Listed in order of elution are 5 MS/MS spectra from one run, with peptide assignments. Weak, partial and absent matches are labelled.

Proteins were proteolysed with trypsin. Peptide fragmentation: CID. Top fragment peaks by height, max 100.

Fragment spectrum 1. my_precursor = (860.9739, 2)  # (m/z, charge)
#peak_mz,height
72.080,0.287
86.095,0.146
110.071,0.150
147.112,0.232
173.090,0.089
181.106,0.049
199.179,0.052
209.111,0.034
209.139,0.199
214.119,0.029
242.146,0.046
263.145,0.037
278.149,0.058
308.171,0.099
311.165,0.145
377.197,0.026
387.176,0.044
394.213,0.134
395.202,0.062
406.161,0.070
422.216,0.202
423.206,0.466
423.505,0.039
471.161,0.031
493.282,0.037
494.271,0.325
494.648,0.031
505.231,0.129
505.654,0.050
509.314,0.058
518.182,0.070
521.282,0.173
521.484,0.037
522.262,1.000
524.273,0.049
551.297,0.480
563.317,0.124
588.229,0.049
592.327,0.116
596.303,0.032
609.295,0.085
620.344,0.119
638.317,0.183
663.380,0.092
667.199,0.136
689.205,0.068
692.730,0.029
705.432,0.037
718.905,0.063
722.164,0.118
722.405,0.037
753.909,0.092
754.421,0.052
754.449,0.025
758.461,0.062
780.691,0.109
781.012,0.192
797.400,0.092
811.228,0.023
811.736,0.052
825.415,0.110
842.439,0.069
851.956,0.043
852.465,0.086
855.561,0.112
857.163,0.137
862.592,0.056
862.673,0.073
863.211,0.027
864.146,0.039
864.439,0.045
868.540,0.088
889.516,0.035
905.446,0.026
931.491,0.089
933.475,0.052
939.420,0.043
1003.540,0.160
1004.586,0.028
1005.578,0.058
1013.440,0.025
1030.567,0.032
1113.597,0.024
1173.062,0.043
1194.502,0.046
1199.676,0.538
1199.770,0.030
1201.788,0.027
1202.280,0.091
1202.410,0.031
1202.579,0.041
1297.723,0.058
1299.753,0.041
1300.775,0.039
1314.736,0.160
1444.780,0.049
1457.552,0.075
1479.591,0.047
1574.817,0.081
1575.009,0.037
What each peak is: -
Matches: no reliable match

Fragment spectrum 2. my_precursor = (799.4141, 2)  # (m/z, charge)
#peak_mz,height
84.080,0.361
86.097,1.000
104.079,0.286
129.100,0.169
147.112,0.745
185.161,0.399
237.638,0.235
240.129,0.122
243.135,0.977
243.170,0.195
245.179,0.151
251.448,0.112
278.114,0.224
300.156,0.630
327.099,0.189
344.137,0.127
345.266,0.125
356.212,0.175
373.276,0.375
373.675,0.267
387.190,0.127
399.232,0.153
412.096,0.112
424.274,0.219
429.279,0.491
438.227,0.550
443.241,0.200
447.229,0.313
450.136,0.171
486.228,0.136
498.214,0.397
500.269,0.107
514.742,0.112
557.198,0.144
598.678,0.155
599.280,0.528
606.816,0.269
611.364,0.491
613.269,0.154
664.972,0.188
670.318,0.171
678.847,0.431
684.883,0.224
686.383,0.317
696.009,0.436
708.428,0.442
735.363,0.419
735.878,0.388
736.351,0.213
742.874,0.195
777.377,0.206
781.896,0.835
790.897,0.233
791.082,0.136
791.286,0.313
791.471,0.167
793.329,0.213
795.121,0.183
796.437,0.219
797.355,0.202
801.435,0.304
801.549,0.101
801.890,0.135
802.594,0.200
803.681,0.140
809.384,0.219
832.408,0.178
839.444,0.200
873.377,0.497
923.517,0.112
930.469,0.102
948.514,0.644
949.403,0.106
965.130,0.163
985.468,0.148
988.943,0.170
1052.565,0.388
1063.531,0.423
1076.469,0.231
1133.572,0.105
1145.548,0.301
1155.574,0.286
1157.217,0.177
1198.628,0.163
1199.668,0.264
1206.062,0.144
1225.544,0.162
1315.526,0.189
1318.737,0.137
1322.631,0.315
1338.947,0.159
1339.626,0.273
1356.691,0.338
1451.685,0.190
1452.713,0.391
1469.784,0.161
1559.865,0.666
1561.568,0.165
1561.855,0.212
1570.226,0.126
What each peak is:
mz,ion
84.080,K-NH3 immonium
86.097,L/I immonium
129.100,y1-H2O+
147.112,y1+
243.135,b2+
243.170,y2-NH3+
356.212,b3+
373.276,y3+
443.241,b4+
500.269,b5+
742.874,y13++
790.897,precursor-NH3++
985.468,y8+
1155.574,y10+
1225.544,b11+
1451.685,b13+
Matches:
1) LEISGLPENAYLLK plus a potassium ion in place of a proton (+37.956 Da), site not determined (90%)

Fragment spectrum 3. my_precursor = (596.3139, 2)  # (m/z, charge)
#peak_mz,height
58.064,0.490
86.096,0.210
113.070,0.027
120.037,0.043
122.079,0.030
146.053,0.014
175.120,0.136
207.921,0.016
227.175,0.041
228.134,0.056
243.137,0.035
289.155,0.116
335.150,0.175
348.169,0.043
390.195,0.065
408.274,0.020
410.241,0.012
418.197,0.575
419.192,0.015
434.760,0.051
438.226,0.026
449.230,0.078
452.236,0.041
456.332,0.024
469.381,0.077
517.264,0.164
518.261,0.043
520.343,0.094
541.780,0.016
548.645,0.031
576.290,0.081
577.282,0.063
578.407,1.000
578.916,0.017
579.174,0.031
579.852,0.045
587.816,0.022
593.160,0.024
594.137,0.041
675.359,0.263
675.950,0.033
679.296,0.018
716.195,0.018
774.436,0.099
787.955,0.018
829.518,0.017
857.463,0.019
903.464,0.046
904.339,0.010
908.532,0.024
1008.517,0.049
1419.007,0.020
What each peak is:
mz,ion
86.096,L/I immonium
175.120,y1+
228.134,int. VQ
289.155,b2+
335.150,y2+
390.195,a3+
418.197,b3+
452.236,y7++
517.264,b4+
576.290,y4+
675.359,y5+
774.436,y6+
857.463,b7+
903.464,y7+
Matches:
1) (+27.99)-FLEVVQLC(+57.02)R (90%)
Monoisotopic mass: 1190.6118 Da

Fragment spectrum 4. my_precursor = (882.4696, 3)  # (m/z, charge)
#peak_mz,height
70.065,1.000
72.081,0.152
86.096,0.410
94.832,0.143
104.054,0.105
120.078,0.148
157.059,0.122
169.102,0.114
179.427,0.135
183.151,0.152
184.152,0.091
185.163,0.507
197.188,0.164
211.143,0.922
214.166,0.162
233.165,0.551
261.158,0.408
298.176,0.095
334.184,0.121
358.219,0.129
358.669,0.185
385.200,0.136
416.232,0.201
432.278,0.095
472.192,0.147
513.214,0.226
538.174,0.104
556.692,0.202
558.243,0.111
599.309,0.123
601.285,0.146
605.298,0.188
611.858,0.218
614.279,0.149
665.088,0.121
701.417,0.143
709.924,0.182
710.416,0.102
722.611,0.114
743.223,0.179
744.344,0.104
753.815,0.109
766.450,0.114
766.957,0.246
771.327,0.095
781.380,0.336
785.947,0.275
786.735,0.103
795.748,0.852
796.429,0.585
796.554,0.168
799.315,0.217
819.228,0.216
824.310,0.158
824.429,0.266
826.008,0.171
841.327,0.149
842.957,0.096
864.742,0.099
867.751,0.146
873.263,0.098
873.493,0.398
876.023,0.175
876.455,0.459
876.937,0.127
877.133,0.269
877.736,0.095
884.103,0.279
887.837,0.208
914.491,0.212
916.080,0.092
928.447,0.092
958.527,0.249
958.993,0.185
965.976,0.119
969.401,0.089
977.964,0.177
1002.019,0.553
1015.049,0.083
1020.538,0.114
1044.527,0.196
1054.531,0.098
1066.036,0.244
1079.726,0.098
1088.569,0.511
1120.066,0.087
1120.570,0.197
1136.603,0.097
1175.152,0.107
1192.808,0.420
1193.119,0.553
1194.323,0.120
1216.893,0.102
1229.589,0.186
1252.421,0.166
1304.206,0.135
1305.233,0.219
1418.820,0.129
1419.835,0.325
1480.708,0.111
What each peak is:
mz,ion
70.065,P immonium
72.081,V immonium
86.096,L/I immonium
120.078,F immonium
233.165,a2+
261.158,b2+
298.176,int. PIS
334.184,int. PVH
358.219,b3+
432.278,y4+
611.858,y11++
701.417,y13-NH3++
709.924,y13++
766.450,y14++
795.748,y23+++
842.957,y15++
876.455,precursor-H2O+++
1044.527,y20++
1193.119,y23++
1418.820,y13+
Matches:
1) FLPISSSSAADIPVHIQIDAITALK and a potassium ion in place of a proton (+37.956 Da), position not fixed by the fragments (40%)

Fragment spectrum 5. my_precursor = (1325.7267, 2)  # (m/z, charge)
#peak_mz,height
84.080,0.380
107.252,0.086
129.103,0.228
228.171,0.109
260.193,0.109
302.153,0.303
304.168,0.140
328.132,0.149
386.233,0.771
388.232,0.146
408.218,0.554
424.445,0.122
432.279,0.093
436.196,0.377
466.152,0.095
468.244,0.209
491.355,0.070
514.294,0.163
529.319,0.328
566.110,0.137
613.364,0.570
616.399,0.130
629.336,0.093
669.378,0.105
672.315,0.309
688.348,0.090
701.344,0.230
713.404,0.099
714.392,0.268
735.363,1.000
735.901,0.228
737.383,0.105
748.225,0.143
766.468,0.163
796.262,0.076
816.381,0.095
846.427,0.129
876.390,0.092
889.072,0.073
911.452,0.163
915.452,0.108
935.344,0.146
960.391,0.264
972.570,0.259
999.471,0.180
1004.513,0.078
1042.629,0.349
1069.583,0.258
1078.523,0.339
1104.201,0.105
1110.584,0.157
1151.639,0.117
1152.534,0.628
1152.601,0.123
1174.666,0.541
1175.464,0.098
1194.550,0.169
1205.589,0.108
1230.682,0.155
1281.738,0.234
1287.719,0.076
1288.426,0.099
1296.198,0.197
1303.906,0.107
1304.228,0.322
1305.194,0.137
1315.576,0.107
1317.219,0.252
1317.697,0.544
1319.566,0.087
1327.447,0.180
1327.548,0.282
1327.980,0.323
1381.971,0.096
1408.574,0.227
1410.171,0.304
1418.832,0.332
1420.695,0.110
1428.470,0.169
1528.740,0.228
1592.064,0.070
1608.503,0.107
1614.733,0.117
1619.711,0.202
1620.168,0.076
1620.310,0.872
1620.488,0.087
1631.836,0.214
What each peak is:
mz,ion
84.080,K-NH3 immonium
129.103,y1-H2O+
260.193,y2+
304.168,b2+
432.279,y4+
514.294,b4+
616.399,y6+
714.392,y7-NH3+
766.468,y14++
915.452,b9-H2O+
972.570,y9+
1004.513,b10+
1230.682,y24++
1317.219,precursor-NH3++
1418.832,y13+
Matches:
1) (+43.01)-FLPISSSSAADIPVHIQIDAITALK (40%)